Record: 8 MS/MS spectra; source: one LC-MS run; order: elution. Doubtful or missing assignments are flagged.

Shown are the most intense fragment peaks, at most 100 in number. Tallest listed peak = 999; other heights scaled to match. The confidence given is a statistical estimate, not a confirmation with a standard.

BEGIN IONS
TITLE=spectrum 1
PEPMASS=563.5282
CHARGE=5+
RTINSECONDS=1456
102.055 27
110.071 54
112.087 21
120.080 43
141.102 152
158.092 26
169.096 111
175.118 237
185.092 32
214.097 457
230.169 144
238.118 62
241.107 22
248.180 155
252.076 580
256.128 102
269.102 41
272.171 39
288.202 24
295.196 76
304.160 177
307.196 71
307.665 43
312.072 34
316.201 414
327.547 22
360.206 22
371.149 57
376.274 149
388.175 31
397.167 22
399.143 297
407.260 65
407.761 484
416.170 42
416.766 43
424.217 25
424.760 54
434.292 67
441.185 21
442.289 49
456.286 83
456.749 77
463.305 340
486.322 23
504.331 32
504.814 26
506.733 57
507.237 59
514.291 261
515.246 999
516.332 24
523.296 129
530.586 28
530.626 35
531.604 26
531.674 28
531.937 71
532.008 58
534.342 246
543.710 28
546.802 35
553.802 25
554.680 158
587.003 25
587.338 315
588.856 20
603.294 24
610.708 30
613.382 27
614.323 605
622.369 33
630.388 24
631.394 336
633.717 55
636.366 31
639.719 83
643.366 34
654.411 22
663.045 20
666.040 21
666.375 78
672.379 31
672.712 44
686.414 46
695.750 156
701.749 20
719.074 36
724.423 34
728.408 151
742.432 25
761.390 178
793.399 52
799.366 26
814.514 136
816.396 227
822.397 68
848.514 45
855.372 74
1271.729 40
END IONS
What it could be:
#1 [TMT6plex]-K[TMT6plex]SAS[Phospho]PPPAQK[TMT6plex]PASPAPASK[TMT6plex], probability 90%
#2 [TMT6plex]-K[TMT6plex]S[Phospho]ASPPPAQK[TMT6plex]PASPAPASK[TMT6plex], probability 10%
Too few site-determining ions to place the modification firmly.
Theoretical neutral mass: 2812.6024 Da | Precursor neutral mass: 2812.605 Da
What each peak is for the leading candidate: 230.169 tag ion; 238.118 internal PAS-H2O; 256.128 internal PAS; 307.196 y4-H2O^2+; 316.201 y4^2+; 376.274 y1; 407.761 b4-H3PO4^2+; 424.217 internal PASPA; 456.286 b5-H3PO4^2+; 456.749 b4^2+; 463.305 y2; 504.814 b6-H3PO4^2+; 516.332 y3-H2O; 534.342 y3; 553.802 b6^2+; 587.338 b10^3+; 588.856 b8-H3PO4^2+; 613.382 y4-H2O; 631.394 y4; 643.366 b12^3+; 654.411 internal PAQK[TMT6plex]; 672.379 b13^3+; 672.712 b13^3+ M+1; 728.408 b15^3+; 814.514 b4-H3PO4; 848.514 internal PPPAQK[TMT6plex]

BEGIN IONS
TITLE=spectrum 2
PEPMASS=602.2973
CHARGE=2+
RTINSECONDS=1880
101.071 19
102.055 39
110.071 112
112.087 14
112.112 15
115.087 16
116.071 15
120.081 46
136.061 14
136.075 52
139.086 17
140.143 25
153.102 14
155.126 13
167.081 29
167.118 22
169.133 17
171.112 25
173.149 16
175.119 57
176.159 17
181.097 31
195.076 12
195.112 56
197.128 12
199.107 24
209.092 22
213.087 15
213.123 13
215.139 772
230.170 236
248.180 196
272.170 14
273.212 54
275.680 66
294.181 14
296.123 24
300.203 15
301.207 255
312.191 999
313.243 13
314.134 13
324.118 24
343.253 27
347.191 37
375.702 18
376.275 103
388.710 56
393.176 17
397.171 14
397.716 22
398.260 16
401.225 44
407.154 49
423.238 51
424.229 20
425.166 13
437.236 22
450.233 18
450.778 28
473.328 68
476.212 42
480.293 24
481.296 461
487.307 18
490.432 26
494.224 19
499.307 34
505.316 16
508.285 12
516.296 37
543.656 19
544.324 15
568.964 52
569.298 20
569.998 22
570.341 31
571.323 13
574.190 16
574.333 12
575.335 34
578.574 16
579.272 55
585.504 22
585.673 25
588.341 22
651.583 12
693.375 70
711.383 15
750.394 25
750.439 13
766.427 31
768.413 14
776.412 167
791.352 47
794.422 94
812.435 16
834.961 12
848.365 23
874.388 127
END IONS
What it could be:
#1 [TMT6plex]-APT[Phospho]PDTPPV, probability 99%
Theoretical neutral mass: 1202.5787 Da | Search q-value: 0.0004 | Precursor neutral mass: 1202.580 Da
What each peak is: 167.118 internal PP-CO; 171.112 internal TP-CO; 181.097 internal TP-H2O; 195.112 internal PP; 197.128 y2-H2O; 199.107 internal TP; 213.087 internal PD; 215.139 y2; 230.170 tag ion; 273.212 a1; 294.181 y3-H2O; 296.123 internal PDT-H2O; 301.207 b1; 312.191 y3; 314.134 internal PDT; 398.260 b2; 481.296 b3-H3PO4; 579.272 b3; 693.375 b5-H3PO4; 791.352 b5; 794.422 b6-H3PO4; 874.388 b6-H2O

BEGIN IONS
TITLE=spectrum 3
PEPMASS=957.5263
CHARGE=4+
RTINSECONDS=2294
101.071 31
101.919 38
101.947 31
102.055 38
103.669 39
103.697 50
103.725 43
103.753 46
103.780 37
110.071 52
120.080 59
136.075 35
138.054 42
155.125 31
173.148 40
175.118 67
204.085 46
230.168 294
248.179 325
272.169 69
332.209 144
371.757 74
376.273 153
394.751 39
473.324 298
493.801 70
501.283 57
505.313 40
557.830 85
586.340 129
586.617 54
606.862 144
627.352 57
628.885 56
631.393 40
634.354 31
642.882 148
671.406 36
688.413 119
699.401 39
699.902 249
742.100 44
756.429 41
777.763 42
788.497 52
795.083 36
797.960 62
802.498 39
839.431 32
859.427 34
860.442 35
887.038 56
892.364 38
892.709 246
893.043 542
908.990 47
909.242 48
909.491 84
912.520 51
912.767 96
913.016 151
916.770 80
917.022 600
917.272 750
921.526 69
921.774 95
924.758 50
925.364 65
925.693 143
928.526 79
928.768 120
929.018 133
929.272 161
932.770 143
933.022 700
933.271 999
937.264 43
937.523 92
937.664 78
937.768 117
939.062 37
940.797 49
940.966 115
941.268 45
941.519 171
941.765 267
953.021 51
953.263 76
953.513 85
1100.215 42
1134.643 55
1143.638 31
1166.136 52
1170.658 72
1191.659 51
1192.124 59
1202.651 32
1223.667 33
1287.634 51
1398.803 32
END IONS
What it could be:
#1 [TMT6plex]-SK[TMT6plex]NPTQGINPVFSK[TMT6plex]S[Phospho]M[Oxidation]DNLNELRPK[TMT6plex], probability 45%
#2 [TMT6plex]-SK[TMT6plex]NPTQGINPVFS[Phospho]K[TMT6plex]SM[Oxidation]DNLNELRPK[TMT6plex], probability 45%
Too few site-determining ions to place the modification firmly.
Precursor neutral mass: 3826.076 Da
What each peak is for the leading candidate: 101.071 Imm-Q; 102.055 Imm-E; 120.080 Imm-F; 230.168 tag ion; 371.757 y4^2+; 376.273 y1; 394.751 b3^2+; 473.324 y2; 493.801 b5^2+; 557.830 b6^2+; 586.340 b7^2+; 606.862 y8^2+; 642.882 b8^2+; 699.902 b9^2+; 788.497 b3; 797.960 b11^2+; 933.022 p-H3PO4^4+; 933.271 p-H3PO4^4+ M+1; 941.519 p-CH4SO^4+; 941.765 p-CH4SO^4+ M+1; 953.021 p-H2O^4+; 953.263 p-NH3^4+; 953.513 p-NH3^4+ M+1; 1166.136 y16-H3PO4^2+; 1398.803 b9

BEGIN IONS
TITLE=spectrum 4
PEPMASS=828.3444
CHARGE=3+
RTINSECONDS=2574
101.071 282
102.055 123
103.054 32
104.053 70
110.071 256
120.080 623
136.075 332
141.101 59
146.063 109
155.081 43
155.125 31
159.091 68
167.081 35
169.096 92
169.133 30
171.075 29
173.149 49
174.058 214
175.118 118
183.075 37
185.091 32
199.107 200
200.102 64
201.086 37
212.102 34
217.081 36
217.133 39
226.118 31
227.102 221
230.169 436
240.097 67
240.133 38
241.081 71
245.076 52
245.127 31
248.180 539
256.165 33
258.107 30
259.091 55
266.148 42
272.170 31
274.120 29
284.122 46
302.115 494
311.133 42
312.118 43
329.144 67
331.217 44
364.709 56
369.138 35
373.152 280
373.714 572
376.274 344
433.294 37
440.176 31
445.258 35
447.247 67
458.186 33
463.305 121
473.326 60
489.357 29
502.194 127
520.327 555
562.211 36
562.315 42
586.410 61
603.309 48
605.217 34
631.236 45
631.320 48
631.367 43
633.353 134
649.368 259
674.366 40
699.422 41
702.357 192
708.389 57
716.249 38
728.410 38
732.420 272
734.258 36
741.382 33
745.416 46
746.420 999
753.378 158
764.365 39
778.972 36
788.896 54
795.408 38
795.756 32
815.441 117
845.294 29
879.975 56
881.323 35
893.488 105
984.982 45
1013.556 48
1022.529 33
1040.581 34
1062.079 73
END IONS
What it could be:
#1 [Acetyl]-MQAEEQGDFS[Phospho]TDEFPEGSK[TMT6plex], probability 75%
#2 [Acetyl]-MQAEEQGDFST[Phospho]DEFPEGSK[TMT6plex], probability 25%
Too few site-determining ions to place the modification firmly.
Precursor neutral mass: 2482.011 Da
What each peak is for the leading candidate: 101.071 Imm-Q; 102.055 Imm-E; 104.053 Imm-M; 120.080 Imm-F; 146.063 a1; 174.058 b1; 183.075 internal AE-H2O; 199.107 internal PE-CO; 200.102 internal QA; 201.086 internal AE; 217.081 internal TD; 217.133 internal FP-CO; 227.102 internal PE; 230.169 tag ion; 240.097 internal EQ-H2O; 241.081 internal EE-H2O; 245.076 internal DE; 245.127 internal FP; 258.107 internal EQ; 259.091 internal EE; 274.120 a2; 284.122 internal PEG; 302.115 b2; 311.133 internal QAE-H2O; 329.144 internal QAE; 364.709 y5-H2O^2+; 373.152 b3; 373.714 y5^2+; 376.274 y1; 447.247 y6^2+; 458.186 internal QAEE; 463.305 y2; 502.194 b4; 520.327 y3; 631.236 b5; 649.368 y4; 728.410 y5-H2O; 746.420 y5; 893.488 y6; 1022.529 y7

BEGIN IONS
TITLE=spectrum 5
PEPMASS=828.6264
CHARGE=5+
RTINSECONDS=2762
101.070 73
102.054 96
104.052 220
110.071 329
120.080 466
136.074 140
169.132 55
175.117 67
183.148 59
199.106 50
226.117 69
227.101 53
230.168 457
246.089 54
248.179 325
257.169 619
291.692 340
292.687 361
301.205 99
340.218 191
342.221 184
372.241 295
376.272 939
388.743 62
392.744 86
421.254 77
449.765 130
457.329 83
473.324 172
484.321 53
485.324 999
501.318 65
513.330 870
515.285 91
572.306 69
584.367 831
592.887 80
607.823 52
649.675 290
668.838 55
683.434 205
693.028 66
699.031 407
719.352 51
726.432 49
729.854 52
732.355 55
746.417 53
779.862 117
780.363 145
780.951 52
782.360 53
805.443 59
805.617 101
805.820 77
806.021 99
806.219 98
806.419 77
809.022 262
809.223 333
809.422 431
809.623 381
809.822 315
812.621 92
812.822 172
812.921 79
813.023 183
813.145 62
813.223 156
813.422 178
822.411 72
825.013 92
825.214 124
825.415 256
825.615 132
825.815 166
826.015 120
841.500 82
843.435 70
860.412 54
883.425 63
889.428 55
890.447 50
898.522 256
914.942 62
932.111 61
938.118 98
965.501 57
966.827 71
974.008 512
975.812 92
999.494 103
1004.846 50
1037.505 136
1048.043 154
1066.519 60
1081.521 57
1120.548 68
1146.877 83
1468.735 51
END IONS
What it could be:
#1 [TMT6plex]-AAIPPPVFEDSDRPRS[Phospho]PPGPANSFLANMGGTVAHK[TMT6plex], probability 98%
Theoretical neutral mass: 4138.0865 Da | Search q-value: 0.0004 | Precursor neutral mass: 4138.096 Da
What each peak is: 102.054 Imm-E; 104.052 Imm-M; 110.071 Imm-H; 120.080 Imm-F; 226.117 internal GPA; 230.168 tag ion; 246.089 internal NM; 257.169 y2^2+; 292.687 y3^2+; 301.205 b1; 342.221 y4^2+; 372.241 b2; 376.272 y1; 392.744 y5^2+; 421.254 y6^2+; 449.765 y7^2+; 457.329 a3; 485.324 b3; 513.330 y2; 515.285 y8^2+; 572.306 y9^2+; 584.367 y3; 607.823 y10^2+; 683.434 y4; 699.031 y19^3+; 809.022 p-H3PO4^5+; 809.223 p-H3PO4^5+ M+1; 809.422 p-H3PO4^5+ M+2; 809.623 p-H3PO4^5+ M+3; 812.921 b13^2+; 825.013 p-H2O^5+; 825.214 p-NH3^5+; 825.415 p-NH3^5+ M+1; 825.615 p-NH3^5+ M+2; 825.815 p-NH3^5+ M+3; 841.500 y6; 898.522 y7; 938.118 b24^3+; 974.008 b16-H3PO4^2+; 975.812 b25^3+; 999.494 b26^3+; 1037.505 b27^3+; 1048.043 y19^2+; 1468.735 b12

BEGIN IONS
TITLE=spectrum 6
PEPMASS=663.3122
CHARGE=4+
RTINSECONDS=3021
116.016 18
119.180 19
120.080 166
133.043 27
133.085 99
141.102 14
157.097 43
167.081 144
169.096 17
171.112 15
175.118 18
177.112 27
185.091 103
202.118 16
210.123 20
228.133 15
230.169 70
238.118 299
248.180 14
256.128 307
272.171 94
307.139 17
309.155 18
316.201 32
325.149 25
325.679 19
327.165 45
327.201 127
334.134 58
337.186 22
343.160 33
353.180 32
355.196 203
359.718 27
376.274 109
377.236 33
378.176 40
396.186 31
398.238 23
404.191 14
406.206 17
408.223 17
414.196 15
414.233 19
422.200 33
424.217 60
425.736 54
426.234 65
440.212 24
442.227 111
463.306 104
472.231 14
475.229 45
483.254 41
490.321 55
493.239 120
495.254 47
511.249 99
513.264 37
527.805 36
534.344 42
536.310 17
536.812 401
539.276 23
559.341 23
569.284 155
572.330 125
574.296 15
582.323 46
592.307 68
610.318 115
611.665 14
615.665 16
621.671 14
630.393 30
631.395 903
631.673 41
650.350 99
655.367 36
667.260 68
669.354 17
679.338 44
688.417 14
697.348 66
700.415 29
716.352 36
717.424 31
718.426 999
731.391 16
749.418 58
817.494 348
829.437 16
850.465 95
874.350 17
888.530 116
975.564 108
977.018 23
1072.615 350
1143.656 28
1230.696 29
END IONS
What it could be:
#1 [TMT6plex]-FIC[Carbamidomethyl]VTPTNSGNTSDLFPMS[Phospho]PR, probability 90%
Theoretical neutral mass: 2649.2171 Da | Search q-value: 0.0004 | Precursor neutral mass: 2649.220 Da
What each peak is: 120.080 Imm-F; 133.043 Imm-C(cam); 175.118 y1; 230.169 tag ion; 272.171 y2; 334.134 y5^2+; 377.236 b1; 472.231 y4-H3PO4; 490.321 b2; 569.284 y5-H3PO4; 650.350 b3; 667.260 y5; 716.352 y6-H3PO4; 749.418 b4; 829.437 y7-H3PO4; 850.465 b5

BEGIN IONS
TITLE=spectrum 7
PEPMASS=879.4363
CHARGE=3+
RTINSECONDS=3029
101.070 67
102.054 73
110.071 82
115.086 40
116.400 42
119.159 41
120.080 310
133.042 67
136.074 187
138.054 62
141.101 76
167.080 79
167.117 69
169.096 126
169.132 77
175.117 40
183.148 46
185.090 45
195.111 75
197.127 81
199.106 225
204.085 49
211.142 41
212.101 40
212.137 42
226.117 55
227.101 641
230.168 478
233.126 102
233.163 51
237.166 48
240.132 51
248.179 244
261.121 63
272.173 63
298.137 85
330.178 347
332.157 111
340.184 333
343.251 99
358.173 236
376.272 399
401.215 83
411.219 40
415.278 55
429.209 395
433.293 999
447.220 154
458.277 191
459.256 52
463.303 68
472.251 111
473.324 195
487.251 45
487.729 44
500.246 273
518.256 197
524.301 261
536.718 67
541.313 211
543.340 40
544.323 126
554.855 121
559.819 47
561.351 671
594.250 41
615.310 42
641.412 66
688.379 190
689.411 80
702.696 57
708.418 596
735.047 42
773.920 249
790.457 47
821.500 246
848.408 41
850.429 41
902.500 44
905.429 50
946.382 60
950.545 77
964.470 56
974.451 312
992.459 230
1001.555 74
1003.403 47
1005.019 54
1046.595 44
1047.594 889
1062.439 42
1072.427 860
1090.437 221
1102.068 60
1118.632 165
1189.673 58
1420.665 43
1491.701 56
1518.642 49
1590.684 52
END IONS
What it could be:
#1 [TMT6plex]-LDT[Phospho]FC[Carbamidomethyl]GSPPYAAPELFQGK[TMT6plex], probability 99%
Theoretical neutral mass: 2635.2799 Da | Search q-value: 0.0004 | Precursor neutral mass: 2635.287 Da
What each peak is: 101.070 Imm-Q; 102.054 Imm-E; 120.080 Imm-F; 133.042 Imm-C(cam); 136.074 Imm-Y; 141.101 internal AP-CO; 167.080 internal SP-H2O; 167.117 internal PP-CO; 169.096 internal AP; 185.090 internal SP; 195.111 internal PP; 199.106 internal PE-CO; 227.101 internal PE; 230.168 tag ion; 233.126 internal PY-CO; 240.132 internal AAP; 261.121 internal PY; 298.137 internal APE; 332.157 internal PYA; 340.184 internal PEL; 343.251 b1; 358.173 internal PPY; 376.272 y1; 411.219 internal APEL; 429.209 internal PPYA; 433.293 y2; 458.277 b2; 487.251 internal PELF; 500.246 internal PPYAA; 518.256 internal ELFQ; 524.301 y7^2+; 541.313 b3-H3PO4; 543.340 y3-H2O; 544.323 y3-NH3; 559.819 y8^2+; 561.351 y3; 615.310 internal PELFQ; 688.379 b4-H3PO4; 708.418 y4; 773.920 y12^2+; 821.500 y5; 848.408 b5-H3PO4; 905.429 b6-H3PO4; 946.382 b5; 950.545 y6; 992.459 b7-H3PO4; 1003.403 b6; 1047.594 y7; 1062.439 a7; 1072.427 b7-H2O; 1090.437 b7; 1118.632 y8; 1189.673 y9; 1420.665 b11-H3PO4; 1491.701 b12-H3PO4; 1518.642 b11

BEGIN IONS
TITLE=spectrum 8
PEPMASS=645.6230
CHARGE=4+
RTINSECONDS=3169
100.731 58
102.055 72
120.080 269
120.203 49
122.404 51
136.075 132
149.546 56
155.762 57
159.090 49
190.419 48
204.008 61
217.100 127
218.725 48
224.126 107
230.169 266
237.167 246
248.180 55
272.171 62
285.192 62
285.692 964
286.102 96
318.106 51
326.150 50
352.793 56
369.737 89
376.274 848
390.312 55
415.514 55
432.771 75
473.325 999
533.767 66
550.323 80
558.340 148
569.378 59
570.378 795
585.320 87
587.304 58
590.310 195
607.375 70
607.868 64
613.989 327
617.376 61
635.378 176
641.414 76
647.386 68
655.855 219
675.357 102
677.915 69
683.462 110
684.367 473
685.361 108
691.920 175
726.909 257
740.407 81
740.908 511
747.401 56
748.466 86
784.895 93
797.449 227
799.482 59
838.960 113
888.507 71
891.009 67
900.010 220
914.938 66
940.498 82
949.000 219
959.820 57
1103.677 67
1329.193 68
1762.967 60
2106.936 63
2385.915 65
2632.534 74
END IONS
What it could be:
#1 [TMT6plex]-K[TMT6plex]NSES[Phospho]LLGLLTSDIPPK[TMT6plex], probability 75%
#2 [TMT6plex]-K[TMT6plex]NS[Phospho]ESLLGLLTSDIPPK[TMT6plex], probability 25%
Too few site-determining ions to place the modification firmly.
Precursor neutral mass: 2578.463 Da
What each peak is for the leading candidate: 102.055 Imm-E; 230.169 tag ion; 237.167 y2^2+; 285.692 y3^2+; 376.274 y1; 473.325 y2; 533.767 b5-H2O^2+; 550.323 y8^2+; 570.378 y3; 590.310 b6-H2O^2+; 635.378 y10^2+; 655.855 b7^2+; 675.357 b8-H2O^2+; 683.462 y4; 684.367 b8^2+; 691.920 y11^2+; 740.908 b9^2+; 748.466 y12^2+; 797.449 b10^2+; 838.960 b11-H2O^2+; 891.009 y15-H3PO4^2+; 900.010 b13-H3PO4^2+; 949.000 b13^2+

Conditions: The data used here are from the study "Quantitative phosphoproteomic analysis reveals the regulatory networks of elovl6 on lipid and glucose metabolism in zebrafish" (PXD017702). Sampled organism(s): Danio rerio. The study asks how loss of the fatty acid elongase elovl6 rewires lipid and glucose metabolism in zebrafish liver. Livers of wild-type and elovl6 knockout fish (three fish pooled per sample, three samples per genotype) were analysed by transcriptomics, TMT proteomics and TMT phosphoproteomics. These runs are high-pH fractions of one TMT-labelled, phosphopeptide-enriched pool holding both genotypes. Conditions of this sample: material: liver; extract: IMAC phosphopeptide enrichment; tmt mix: wild type and elovl6 knockout livers. Protein digestion was performed with trypsin. Data were collected with HCD fragmentation on Q Exactive Plus.